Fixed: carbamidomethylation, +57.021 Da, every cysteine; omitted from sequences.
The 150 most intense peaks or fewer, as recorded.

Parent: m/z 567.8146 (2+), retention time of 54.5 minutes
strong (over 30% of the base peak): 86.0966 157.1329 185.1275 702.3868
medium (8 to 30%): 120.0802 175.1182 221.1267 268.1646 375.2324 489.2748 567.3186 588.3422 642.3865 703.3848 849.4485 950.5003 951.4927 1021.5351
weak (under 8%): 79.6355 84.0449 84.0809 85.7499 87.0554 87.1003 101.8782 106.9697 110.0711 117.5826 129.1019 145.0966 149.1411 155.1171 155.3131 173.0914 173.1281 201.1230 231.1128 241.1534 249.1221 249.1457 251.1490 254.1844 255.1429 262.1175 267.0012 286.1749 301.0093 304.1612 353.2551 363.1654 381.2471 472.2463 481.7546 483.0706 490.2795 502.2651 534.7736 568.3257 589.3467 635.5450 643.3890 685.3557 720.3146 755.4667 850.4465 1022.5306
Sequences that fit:
#1 IATFNVNSLR (confidence 0.99)
Modifications: none; Calculated mass: 1133.6193 Da; Mass error: -4.1 ppm; Cleavages seen: 8 of 9; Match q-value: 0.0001; Source protein: Exodeoxyribonuclease III (xthA, A0A0K2GJN9); Position in protein: 3-12; Taxon: Nitrospira moscoviensis; Order taken from the database: S8-L9
Identified fragments: immonium L/I (86.0966) | immonium N (87.0554) | immonium L/I isotope (87.1003) | immonium F (120.0802) | int. AT-CO (145.0966) | a2 (157.1329) | int. AT (173.0914) | int. SL-CO (173.1281) | y1 (175.1182) | b2 (185.1275) | int. SL (201.1230) | int. TF-CO (221.1267) | int. TF-H2O (231.1128) | int. TF (249.1221) | int. FN (262.1175) | b3-H2O (268.1646) | b3 (286.1749) | int. TFN (363.1654) | y3 (375.2324) | y4-NH3 (472.2463) | y4 (489.2748) | y4 isotope (490.2795) | y9-H2O++ (502.2651) | y5 (588.3422) | y5 isotope (589.3467) | y6-NH3 (685.3557) | y6 (702.3868) | y6 isotope (703.3848) | y7 (849.4485) | y7 isotope (850.4465) | y8 (950.5003) | y9 (1021.5351) | y9 isotope (1022.5306)

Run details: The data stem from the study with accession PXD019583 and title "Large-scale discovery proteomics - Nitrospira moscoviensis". Species of origin: Nitrospira moscoviensis. Sample conditions: run type: fraction series; strain: M-1; genome: NZ_CP011801.1; material: cells; medium: NOB mineral salts medium with nitrite; setting: membrane bioreactor, steady state; extract: soluble protein fraction, high pH reversed-phase fractionated; fraction: high pH fraction 7. Digestion protease: trypsin. Source instrument: Q Exactive.